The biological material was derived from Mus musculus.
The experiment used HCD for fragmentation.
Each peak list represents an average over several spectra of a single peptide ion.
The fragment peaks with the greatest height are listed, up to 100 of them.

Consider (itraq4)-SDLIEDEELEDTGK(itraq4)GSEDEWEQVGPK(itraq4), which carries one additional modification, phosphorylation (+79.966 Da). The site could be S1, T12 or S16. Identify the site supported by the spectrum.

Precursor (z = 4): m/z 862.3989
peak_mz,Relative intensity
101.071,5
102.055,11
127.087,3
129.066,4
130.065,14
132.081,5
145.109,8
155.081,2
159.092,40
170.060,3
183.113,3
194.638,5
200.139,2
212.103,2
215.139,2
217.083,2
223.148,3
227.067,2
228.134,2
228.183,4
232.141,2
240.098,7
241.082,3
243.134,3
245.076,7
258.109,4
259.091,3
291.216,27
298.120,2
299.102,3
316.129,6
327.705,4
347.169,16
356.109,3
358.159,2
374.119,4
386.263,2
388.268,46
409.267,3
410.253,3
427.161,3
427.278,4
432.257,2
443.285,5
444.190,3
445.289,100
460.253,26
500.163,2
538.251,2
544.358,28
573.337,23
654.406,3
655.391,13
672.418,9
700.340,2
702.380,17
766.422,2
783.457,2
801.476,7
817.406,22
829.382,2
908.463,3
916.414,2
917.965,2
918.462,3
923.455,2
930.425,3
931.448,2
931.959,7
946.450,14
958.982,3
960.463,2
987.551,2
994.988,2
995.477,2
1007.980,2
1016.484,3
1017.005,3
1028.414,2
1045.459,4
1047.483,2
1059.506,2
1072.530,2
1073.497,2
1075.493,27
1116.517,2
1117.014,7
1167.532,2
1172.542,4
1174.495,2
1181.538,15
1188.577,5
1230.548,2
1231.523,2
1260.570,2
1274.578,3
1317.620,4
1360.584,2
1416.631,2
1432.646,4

A modification at S16 accounts for b_14^2+ at 931.959 and b_15^2+ at 960.463, whereas one at T12 does not. When tested against b_3 at 460.253, b_4 at 573.337 and b_8 at 1075.493, the placement at S16 holds and the placement at S1 does not. The site is S16, that is, (itraq4)-SDLIEDEELEDTGK(itraq4)GS(ph)EDEWEQVGPK(itraq4).

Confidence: secure
Assigned peaks: y_1 291.216 | y_2 388.268 | y_2^2+ 194.638 | y_3 445.289 | y_3^2+ 223.148 | y_4 544.358 | y_5 672.418 | y_15^2+ 1007.980 | b_1 232.141 | b_2 347.169 | b_3 460.253 | b_4 573.337 | b_5 702.380 | b_6 817.406 | b_7 946.450 | b_8 1075.493 | b_9 1188.577 | b_10 1317.620 | b_11 1432.646 | b_14^2+ 931.959 | b_15^2+ 960.463 | y_3-H2O 427.278 | y_5-NH3 655.391 | y_14-H3PO4^2+ 908.463 | y_15-H3PO4^2+ 958.982 | b_14-NH3^2+ 923.455 | b_16-H3PO4^2+ 994.988 | b_17-H3PO4^2+ 1059.506 | b_18-H3PO4^2+ 1117.014 | b_19-H3PO4^2+ 1181.538 | b_20-H3PO4^2+ 1274.578 | a_3 432.257 | a_7 918.462 | a_8 1047.483 | int(GP-CO) 127.087 | int(GP) 155.081 | int(QV-CO) 200.139 | int(IE-CO) 215.139 | int(DT) 217.083 | int(ED-H2O) 227.067 | int(QV) 228.134 | int(EQ-H2O) 240.098 | int(EE-H2O) 241.082 | int(IE) 243.134 | int(ED) 245.076 | int(EQ) 258.109 | int(EE) 259.091 | int(EW-H2O) 298.120 | int(EW) 316.129 | int(EDE-H2O) 356.109 | int(IED) 358.159 | int(EDE) 374.119 | int(WEQ) 444.190 | imm Q 101.071 | imm E 102.055 | imm W 159.092 | cleaved tag 145.109 | b_16-H3PO4^2+ M+1 995.477